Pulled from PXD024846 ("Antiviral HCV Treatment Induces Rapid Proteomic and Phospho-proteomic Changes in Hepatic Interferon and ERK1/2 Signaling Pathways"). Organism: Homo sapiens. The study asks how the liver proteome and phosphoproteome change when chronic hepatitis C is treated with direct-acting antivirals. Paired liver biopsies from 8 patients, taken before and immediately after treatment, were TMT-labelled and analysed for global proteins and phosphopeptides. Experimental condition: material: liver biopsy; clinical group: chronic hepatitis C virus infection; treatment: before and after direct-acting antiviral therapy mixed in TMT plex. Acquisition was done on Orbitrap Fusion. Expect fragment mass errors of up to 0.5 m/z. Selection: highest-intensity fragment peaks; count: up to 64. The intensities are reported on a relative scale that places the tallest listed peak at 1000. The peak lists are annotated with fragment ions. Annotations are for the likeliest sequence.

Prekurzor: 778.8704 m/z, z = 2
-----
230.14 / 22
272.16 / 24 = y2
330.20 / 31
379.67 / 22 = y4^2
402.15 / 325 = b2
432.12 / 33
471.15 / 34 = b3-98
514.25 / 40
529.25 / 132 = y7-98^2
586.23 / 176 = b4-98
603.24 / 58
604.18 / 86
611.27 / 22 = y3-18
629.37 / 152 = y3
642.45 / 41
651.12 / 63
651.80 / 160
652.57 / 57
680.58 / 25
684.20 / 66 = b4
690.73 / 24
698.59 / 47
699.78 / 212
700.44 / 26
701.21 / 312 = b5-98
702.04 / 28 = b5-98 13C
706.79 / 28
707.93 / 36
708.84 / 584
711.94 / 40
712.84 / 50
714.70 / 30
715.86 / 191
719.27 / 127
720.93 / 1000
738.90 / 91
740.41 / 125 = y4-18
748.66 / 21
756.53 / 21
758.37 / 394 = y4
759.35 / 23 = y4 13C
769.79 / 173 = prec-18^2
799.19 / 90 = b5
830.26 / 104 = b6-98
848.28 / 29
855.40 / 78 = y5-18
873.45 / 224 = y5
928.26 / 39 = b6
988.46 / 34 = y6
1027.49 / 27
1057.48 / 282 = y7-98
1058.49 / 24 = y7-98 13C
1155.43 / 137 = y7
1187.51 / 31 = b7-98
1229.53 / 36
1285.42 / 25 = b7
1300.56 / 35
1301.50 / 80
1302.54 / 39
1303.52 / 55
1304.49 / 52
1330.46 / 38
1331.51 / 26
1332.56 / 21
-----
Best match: [TMT6plex]-GDS[Phospho]DDEK[TMT6plex]PR [99%]
PTMs: a TMT 6/10/11-plex tag on the N-terminus, phosphorylation on S3 and a TMT 6/10/11-plex tag on K7
Monoisotopic mass: 1555.7285 Da
Protein: Apoptotic chromatin condensation inducer in the nucleus (ACIN1, Q9UKV3)
Precursor neutral mass: 1555.726 Da
Order not fixed by the main ion series: G1-D2, P8-R9